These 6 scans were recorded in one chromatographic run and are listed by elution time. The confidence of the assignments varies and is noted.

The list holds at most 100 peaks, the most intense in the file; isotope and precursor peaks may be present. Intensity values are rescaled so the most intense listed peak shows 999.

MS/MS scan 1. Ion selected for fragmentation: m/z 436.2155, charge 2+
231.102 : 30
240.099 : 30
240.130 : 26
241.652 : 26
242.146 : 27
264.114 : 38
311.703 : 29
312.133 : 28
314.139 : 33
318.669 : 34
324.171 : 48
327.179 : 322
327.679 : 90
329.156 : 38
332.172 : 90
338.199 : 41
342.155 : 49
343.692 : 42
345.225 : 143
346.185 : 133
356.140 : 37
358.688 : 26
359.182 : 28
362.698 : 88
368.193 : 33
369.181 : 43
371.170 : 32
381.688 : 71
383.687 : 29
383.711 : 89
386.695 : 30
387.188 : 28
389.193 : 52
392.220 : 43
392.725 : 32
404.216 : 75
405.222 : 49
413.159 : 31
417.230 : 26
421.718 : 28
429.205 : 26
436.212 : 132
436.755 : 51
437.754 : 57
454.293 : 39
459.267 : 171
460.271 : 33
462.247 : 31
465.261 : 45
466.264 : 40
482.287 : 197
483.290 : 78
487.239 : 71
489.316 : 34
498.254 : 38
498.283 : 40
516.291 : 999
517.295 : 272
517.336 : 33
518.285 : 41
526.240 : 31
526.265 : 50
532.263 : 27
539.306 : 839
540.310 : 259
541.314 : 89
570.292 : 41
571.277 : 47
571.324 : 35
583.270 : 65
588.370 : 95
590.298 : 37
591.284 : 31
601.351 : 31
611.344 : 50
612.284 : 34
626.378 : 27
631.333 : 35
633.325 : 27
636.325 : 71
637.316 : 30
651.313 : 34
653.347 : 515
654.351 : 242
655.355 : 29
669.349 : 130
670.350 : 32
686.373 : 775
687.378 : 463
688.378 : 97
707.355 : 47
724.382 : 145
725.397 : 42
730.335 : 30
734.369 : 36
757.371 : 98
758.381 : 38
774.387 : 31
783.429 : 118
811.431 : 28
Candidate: M(+15.99)AHGLGNR
Chance of being right: 0.99
Also possible: none found
Fragment annotation:
mz,ion
318.669,y6-NH3²⁺
327.179,y6²⁺
327.679,y6²⁺+i
329.156,y3-NH3
346.185,y3
356.140,b3
362.698,y7²⁺
404.216,p-CH4SO²⁺
413.159,b4
436.212,p²⁺
459.267,y4
460.271,y4+i
462.247,b5-CH4SO
498.254,a5
516.291,y5
517.295,y5+i
526.240,b5
583.270,b6
636.325,y6-NH3
653.347,y6
654.351,y6+i
655.355,y6+2i
707.355,y7-NH3
724.382,y7

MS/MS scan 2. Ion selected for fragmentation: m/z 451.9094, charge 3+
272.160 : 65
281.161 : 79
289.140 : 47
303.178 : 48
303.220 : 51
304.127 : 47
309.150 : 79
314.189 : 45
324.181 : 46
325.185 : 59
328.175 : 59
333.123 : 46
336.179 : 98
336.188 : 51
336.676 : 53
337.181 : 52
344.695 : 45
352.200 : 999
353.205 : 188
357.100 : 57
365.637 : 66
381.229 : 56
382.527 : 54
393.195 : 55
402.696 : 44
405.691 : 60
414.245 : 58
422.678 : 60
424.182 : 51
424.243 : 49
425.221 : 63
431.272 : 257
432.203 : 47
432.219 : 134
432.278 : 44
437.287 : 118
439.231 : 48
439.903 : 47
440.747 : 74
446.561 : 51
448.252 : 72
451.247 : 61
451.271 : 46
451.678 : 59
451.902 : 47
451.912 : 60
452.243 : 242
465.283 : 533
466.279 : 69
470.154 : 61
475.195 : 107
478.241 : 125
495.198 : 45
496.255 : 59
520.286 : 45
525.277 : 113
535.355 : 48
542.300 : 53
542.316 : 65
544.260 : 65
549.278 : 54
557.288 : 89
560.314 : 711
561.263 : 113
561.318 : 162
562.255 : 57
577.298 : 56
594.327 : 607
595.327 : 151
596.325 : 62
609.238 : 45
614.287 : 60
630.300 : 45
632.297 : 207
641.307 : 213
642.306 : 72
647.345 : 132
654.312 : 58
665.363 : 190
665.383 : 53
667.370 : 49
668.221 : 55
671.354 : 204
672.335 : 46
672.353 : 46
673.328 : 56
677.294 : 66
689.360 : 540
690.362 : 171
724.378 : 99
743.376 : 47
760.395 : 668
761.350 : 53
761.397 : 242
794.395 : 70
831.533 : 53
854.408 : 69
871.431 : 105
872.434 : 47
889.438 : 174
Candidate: not identified

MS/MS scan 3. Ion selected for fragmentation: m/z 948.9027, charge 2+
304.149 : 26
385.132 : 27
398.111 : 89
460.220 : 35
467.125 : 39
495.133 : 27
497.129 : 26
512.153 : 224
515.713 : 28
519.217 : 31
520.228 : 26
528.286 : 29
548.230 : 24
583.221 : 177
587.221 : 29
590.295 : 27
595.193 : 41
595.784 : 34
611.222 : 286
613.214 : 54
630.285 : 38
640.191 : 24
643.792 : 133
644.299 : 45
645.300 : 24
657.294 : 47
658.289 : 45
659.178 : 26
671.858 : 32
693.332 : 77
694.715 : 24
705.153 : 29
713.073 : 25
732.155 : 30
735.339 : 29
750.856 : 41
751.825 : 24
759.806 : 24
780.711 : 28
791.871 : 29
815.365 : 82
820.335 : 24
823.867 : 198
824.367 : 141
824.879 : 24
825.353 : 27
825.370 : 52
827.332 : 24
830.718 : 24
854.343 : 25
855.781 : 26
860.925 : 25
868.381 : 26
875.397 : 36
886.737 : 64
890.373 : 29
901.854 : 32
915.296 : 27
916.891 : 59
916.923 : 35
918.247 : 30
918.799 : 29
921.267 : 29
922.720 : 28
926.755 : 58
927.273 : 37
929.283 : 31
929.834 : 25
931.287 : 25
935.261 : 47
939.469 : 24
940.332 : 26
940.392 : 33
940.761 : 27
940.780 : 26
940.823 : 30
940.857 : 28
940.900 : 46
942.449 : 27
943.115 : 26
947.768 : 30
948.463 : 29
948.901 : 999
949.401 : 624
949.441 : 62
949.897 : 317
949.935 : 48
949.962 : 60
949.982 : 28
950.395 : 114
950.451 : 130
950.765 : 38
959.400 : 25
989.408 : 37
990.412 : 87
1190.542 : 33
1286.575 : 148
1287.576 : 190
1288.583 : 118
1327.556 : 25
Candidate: C(+47.98)VM(+15.99)NVPSLC(+71.04)GTDHTER
Chance of being right: 0.40
Also possible: none found
Fragment annotation:
mz,ion
398.111,b3
460.220,int(VM(+15.99)NV)
512.153,b4
583.221,a5
611.222,b5
643.792,y11²⁺
644.299,y11²⁺+i
657.294,y5
693.332,y12²⁺
791.871,y14-CH4SO²⁺
815.365,y7
823.867,y14²⁺
824.367,y14²⁺+i
890.373,b8-H2O
940.392,p-NH3²⁺
948.901,p²⁺
949.401,p²⁺+i
949.897,p²⁺+2i
989.408,y8
1286.575,y11
1287.576,y11+i
1288.583,y11+2i

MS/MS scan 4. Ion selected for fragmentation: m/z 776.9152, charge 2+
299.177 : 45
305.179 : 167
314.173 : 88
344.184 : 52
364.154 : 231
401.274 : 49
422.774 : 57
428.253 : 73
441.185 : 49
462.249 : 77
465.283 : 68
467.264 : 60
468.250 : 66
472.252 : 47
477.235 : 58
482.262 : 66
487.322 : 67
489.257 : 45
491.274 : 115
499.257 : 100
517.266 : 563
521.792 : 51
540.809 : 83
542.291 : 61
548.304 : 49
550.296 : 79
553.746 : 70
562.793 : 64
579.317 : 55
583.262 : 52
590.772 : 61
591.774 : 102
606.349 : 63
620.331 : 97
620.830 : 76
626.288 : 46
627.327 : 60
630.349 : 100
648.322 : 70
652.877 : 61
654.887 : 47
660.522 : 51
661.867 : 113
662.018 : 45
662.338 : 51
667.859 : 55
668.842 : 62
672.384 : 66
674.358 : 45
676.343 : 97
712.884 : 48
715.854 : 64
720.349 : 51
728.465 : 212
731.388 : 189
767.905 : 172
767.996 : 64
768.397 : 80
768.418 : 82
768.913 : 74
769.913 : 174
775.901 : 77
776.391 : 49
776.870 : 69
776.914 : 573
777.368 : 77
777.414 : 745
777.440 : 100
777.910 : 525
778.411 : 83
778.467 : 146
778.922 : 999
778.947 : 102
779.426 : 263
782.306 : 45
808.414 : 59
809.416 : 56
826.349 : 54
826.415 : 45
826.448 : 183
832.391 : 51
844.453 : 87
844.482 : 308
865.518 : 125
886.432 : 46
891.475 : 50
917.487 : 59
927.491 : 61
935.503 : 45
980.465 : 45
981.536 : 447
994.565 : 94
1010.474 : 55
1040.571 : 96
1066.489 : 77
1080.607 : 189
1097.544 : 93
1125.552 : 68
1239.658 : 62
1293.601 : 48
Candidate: EALC(+71.04)AEHQINLIK
Chance of being right: 0.85
Also possible: none found
Fragment annotation:
mz,ion
314.173,b3
487.322,y4
590.772,b10²⁺
620.331,y10²⁺
620.830,y10²⁺+i
667.859,y11-H2O²⁺
728.465,y6
767.905,p-H2O²⁺
768.397,p-NH3²⁺
776.914,p²⁺
777.414,p²⁺+i
777.910,p²⁺+2i
778.411,p²⁺+3i
865.518,y7
994.565,y8
1066.489,b9
1239.658,y10
1293.601,b11

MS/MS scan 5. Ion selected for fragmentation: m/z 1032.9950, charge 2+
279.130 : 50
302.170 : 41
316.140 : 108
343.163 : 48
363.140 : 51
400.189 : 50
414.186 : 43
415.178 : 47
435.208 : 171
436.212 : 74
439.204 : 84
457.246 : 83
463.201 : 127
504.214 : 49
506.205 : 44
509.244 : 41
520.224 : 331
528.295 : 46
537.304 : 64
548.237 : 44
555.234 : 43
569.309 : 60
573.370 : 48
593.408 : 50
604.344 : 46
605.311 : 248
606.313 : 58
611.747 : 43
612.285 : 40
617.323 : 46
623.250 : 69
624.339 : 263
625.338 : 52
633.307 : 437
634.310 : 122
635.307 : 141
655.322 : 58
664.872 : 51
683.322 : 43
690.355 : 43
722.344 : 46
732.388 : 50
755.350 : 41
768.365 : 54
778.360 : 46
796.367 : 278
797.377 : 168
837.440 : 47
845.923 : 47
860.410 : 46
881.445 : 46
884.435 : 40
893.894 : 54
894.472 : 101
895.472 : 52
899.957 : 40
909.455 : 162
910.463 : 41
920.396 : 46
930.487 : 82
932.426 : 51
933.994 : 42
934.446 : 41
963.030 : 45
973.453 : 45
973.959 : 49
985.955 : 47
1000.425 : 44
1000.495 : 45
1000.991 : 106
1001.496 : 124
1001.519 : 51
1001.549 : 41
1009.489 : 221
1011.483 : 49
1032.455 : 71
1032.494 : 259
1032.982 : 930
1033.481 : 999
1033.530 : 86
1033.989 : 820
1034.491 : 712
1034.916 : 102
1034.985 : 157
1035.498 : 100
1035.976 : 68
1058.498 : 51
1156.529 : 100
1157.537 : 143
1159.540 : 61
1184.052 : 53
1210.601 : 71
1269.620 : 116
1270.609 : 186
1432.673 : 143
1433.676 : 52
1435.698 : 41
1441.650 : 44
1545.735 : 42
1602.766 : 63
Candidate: (+27.99)-VMGFGLYLM(+15.99)DGNVSNIYK
Chance of being right: 0.90
Also possible: none found
Fragment annotation:
mz,ion
435.208,a4
436.212,a4+i
463.201,b4
520.224,b5
537.304,y4
605.311,a6
606.313,a6+i
624.339,y5
625.338,y5+i
633.307,b6
634.310,b6+i
635.307,y11²⁺
778.360,b7-H2O
796.367,b7
837.440,y7
894.472,y8
895.472,y8+i
909.455,b8
910.463,b8+i
1000.991,p-CH4SO²⁺
1001.496,p-CH4SO²⁺+i
1009.489,y9
1156.529,y10
1157.537,y10+i
1269.620,y11
1432.673,y12
1433.676,y12+i
1441.650,b13
1545.735,y13
1602.766,y14

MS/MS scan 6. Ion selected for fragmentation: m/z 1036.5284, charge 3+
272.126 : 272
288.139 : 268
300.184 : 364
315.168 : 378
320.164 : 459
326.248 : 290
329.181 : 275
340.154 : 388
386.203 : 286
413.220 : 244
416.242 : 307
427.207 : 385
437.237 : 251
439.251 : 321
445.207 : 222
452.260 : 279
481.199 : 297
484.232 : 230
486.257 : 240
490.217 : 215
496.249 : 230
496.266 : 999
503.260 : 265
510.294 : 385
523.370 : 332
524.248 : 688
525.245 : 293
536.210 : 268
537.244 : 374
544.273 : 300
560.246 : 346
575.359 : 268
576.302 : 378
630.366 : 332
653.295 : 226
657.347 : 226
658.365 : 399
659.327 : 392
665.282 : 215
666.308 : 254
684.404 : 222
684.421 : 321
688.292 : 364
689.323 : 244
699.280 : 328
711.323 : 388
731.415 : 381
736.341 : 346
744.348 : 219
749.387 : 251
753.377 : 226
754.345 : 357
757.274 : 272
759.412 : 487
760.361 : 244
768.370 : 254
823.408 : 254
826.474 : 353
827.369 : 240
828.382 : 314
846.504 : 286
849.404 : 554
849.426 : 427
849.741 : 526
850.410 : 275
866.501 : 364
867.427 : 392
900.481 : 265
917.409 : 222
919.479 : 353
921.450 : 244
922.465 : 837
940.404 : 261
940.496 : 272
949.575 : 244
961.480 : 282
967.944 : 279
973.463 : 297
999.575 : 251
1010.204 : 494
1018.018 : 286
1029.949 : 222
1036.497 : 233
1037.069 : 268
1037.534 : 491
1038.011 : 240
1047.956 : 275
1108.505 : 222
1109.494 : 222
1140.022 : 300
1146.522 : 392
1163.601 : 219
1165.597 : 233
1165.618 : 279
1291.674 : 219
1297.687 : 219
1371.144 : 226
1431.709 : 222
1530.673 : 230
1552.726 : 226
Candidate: no reliable match

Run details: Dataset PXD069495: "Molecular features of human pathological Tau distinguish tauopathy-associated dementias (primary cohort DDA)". Origin (species): Homo sapiens. Sample details: material: cerebral cortex; clinical group: chronic traumatic encephalopathy; extract: sarkosyl-insoluble fraction. Peptides were produced with trypsin as the protease. Instrument | timsTOF Pro.